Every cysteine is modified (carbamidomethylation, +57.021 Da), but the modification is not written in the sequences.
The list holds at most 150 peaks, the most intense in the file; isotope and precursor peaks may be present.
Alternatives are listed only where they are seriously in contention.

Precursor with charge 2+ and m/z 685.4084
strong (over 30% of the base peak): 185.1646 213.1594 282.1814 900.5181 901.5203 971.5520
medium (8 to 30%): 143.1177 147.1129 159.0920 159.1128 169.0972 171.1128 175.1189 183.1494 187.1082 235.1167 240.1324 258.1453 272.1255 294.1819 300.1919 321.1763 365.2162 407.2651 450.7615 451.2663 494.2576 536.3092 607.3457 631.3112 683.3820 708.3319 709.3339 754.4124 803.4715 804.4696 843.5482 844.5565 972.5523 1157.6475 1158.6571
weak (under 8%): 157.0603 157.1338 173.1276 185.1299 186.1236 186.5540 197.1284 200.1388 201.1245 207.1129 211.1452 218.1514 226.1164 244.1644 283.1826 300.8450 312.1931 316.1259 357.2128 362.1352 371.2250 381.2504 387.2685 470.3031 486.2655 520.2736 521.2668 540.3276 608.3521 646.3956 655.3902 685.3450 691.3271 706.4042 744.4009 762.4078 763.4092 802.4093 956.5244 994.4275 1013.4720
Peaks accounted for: 143.1177: int VA-CO, 147.1129: y1, 159.1128: int SV-CO, 169.0972: int AP, 171.1128: int VA, 185.1646: a2, 187.1082: int SV, 197.1284: int PV, 200.1388: y2-H2O, 201.1245: y2-NH3, 213.1594: b2, 218.1514: y2, 240.1324: int SVA-H2O, 258.1453: int SVA, 282.1814: b3-H2O, 283.1826: b3-H2O M+1, 294.1819: int PPV, 300.1919: b3, 365.2162: y3, 381.2504: b4-H2O, 407.2651: int PPVL, 450.7615: y8^2, 451.2663: y8^2 M+1, 470.3031: b5, 494.2576: y4, 536.3092: int PPVLE, 607.3457: y5, 608.3521: y5 M+1, 646.3956: b7-H2O, 706.4042: y6, 803.4715: y7, 804.4696: y7 M+1, 900.5181: y8, 901.5203: y8 M+1, 971.5520: y9, 972.5523: y9 M+1, 1157.6475: y11, 1158.6571: y11 M+1
Peptide matches:
1. VLSVAPPVLEFAK, probability 99%
Molecular formula: C66H108N14O17
Monoisotopic mass: 1368.8017 Da
Share of listed intensity explained: 70%
Bond coverage: 11 of 12
Precursor neutral mass: 1368.802 Da
Order taken from the database: V1-L2

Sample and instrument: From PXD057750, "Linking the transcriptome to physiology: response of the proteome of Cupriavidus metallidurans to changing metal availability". Species of origin: Cupriavidus metallidurans CH34. Conditions of this sample: medium: Tris-buffered mineral salt medium with sodium gluconate. The protease here was trypsin. The instrument was Orbitrap Exploris 480, and the fragmentation method was HCD.